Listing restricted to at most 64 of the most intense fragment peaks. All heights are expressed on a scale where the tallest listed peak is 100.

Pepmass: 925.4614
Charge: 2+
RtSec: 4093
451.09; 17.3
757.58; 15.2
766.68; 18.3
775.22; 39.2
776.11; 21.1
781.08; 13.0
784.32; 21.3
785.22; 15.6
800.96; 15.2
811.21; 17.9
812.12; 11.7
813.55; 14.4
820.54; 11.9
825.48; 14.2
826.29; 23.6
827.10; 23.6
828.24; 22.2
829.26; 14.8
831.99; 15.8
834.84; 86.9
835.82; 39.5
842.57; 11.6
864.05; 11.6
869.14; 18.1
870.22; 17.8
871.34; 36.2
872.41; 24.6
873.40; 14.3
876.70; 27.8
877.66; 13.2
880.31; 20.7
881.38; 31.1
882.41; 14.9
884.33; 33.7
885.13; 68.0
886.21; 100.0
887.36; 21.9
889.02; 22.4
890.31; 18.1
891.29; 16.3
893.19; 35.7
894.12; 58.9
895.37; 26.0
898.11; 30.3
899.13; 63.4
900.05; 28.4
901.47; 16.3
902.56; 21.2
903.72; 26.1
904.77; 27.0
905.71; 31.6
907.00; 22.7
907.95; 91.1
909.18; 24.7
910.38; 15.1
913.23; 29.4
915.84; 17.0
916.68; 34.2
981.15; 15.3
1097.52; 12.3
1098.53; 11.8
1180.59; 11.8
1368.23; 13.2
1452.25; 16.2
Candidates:
#1 HFLPIM(+15.99)NPGGSSLSLTY, outside chance
#2 HFLPIM(+15.99)NPGGSSISLTY, outside chance
Precursor neutral mass: 1848.908 Da
Fragment matches (top candidate):
y9	884.33
b16^2	834.84
precursor-H2O^2	916.68

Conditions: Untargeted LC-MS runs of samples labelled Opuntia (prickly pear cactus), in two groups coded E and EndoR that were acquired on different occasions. Enzymatic digestion was performed using trypsin. Spectra were acquired by CID fragmentation. Fragment tolerance: 0.5 m/z.